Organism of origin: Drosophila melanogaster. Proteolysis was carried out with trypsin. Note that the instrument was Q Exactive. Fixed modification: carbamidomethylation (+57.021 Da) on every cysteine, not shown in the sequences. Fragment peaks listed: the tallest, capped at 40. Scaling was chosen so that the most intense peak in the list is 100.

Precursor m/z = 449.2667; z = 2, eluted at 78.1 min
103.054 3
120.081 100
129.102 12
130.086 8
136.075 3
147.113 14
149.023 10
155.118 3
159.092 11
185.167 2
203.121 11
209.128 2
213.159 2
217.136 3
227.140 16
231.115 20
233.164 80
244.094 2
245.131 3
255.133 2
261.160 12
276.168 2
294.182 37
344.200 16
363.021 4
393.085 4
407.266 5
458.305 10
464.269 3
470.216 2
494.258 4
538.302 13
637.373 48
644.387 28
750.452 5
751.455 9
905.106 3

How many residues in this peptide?
Residue count: 7.

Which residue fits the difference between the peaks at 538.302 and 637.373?
A gap of 99.071 fits valine (V), residue mass 99.068.

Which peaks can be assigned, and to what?
147.113 [y1 +K], 294.182 [y2 +F], 407.266 [y3 +I], 538.302 [y4 +M], 637.373 [y5 +V], 750.452 [y6 +I], 261.160 [b2 +FI], 129.102 [y1-H2O], 130.086 [y1-NH3], 276.168 [y2-H2O], 233.164 [a2], 185.167 [int(IV-CO)], 203.121 [int(VM-CO)], 213.159 [int(IV)], 217.136 [int(MI-CO)], 231.115 [int(VM)], 245.131 [int(MI)], 344.200 [int(IVM)], 120.081 [imm(F)]

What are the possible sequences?
FIVMIFK
Certainty: 99%

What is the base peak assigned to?
m/z 120.081 = imm(F); the immonium ion of phenylalanine.

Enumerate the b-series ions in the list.
b2.

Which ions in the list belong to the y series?
y1, y2, y3, y4, y5 and y6.